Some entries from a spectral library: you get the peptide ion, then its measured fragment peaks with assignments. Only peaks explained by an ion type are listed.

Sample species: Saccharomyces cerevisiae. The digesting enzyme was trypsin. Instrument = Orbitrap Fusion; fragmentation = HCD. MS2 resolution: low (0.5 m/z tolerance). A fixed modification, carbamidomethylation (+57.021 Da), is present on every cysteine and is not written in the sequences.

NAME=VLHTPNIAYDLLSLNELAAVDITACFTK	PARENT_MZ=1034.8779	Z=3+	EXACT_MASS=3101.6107
m/z & intensidad (%) & asignación \\
136.05 & 20 & imm(Y) \\
350.14 & 29 & b3 \\
395.20 & 19 & y3 \\
451.24 & 24 & b4 \\
555.28 & 37 & y4 \\
562.96 & 60 & b10^2 \\
619.36 & 28 & b11^2 \\
626.33 & 45 & y5 \\
719.54 & 23 & b13^2 \\
727.30 & 51 & y6 \\
728.32 & 20 & y6 iso1 \\
775.45 & 25 & b7 \\
840.50 & 42 & y7 \\
841.43 & 21 & y7 iso1 \\
846.44 & 24 & b8 \\
888.70 & 22 & b16-18^2 \\
897.44 & 31 & b16^2 \\
945.48 & 18 & b17-17^2 or b17-18^2 \\
955.38 & 100 & y8 \\
956.40 & 43 & y8 iso1 \\
1054.49 & 75 & y9 \\
1055.48 & 35 & y9 iso1 \\
1124.43 & 36 & b10 \\
1125.54 & 89 & y10 \\
1126.52 & 46 & y10 iso1 \\
1196.52 & 33 & y11 \\
1197.51 & 16 & y11 iso1 \\
Certainty: 99%